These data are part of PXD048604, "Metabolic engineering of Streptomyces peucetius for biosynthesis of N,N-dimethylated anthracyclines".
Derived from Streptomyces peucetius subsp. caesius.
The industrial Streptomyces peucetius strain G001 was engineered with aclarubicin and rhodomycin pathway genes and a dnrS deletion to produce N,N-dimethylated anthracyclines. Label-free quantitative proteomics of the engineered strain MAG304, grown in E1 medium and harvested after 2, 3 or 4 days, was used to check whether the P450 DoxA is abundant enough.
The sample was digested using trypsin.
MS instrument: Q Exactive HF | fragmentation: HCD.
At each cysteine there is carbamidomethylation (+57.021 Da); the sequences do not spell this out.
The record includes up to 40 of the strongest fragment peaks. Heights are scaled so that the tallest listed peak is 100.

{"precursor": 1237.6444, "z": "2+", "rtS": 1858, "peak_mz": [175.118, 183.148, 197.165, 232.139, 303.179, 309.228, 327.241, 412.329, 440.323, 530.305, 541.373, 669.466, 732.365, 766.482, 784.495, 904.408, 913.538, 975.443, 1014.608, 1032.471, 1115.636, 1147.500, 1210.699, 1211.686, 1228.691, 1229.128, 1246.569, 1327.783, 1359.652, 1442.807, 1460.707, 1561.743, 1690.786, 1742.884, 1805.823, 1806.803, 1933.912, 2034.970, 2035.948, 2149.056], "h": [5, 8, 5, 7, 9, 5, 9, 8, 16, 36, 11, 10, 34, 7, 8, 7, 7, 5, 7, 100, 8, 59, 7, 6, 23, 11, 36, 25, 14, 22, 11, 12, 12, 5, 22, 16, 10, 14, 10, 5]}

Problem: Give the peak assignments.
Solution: y1 +R at 175.118, y2 +G at 232.139, y3 +A at 303.179, y5 +QV at 530.305, y7 +SD at 732.365, y9 +GD at 904.408, y10 +A at 975.443, y11 +G at 1032.471, y12 +D at 1147.500, y13 +V at 1246.569, y14 +I at 1359.652, y15 +T at 1460.707, y16 +T at 1561.743, y17 +E at 1690.786, y18 +D at 1805.823, y19 +K at 1933.912, y20 +T at 2034.970, b3 +KVV at 327.241, b4 +I at 440.323, b5 +T at 541.373, b6 +K at 669.466, b7 +D at 784.495, b8 +E at 913.538, b10 +TT at 1115.636, b12 +IV at 1327.783, b13 +D at 1442.807, b3-H2O at 309.228, b7-H2O at 766.482, b11-H2O at 1210.699, b11-NH3 at 1211.686, a4 at 412.329, parent-NH3²⁺ at 1229.128

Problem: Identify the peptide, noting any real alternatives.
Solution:
  KVVITKDETTIVDGAGDSDQVAGR [confident, 99%]